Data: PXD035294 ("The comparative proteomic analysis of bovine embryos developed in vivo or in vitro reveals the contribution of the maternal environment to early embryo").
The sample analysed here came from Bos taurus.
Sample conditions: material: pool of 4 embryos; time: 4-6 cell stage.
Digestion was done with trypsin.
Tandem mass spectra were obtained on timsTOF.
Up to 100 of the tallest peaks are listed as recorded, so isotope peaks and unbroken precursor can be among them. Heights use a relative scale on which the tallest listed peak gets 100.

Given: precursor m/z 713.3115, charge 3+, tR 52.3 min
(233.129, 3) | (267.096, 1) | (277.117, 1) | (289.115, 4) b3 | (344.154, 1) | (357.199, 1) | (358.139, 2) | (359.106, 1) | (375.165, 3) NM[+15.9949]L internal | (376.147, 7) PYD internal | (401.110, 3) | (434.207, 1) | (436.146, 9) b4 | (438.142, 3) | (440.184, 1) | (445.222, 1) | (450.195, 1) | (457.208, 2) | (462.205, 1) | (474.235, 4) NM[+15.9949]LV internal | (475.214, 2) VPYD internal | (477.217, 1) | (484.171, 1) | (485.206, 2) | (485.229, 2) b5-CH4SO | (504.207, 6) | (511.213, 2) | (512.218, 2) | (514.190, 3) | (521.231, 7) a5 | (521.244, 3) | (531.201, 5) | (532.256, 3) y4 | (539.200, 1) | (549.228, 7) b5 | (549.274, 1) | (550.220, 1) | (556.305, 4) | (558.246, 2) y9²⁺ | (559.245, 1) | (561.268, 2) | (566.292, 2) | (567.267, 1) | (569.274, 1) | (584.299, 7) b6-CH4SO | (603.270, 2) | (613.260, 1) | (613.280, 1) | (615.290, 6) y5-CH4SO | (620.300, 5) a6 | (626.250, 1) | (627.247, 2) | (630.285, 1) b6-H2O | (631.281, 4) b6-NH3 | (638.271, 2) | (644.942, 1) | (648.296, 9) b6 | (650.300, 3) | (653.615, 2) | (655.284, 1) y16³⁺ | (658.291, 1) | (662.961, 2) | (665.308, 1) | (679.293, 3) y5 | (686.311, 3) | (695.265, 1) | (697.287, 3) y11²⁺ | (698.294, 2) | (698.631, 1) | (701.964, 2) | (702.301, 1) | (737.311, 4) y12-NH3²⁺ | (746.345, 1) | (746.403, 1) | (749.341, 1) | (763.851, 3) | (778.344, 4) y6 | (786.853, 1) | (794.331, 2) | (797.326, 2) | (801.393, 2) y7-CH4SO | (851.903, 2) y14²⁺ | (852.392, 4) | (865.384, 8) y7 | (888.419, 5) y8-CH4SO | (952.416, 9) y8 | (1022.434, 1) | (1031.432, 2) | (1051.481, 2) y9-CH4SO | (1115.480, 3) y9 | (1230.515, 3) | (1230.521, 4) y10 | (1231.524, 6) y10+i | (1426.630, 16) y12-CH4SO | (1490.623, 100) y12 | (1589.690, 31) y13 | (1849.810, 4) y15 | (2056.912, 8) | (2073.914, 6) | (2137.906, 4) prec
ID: SSNM[+15.9949]LVPYDYSSVM[+15.9949]HYGR (high)
Matched intensity: 69%
Cleavages seen: 13 of 17
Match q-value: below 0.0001
Protein match: Metalloendopeptidase (ASTL, A0AAA9SZV8)
Residues: 222-239
Organism: Bos taurus
Observed mass: 2136.913 Da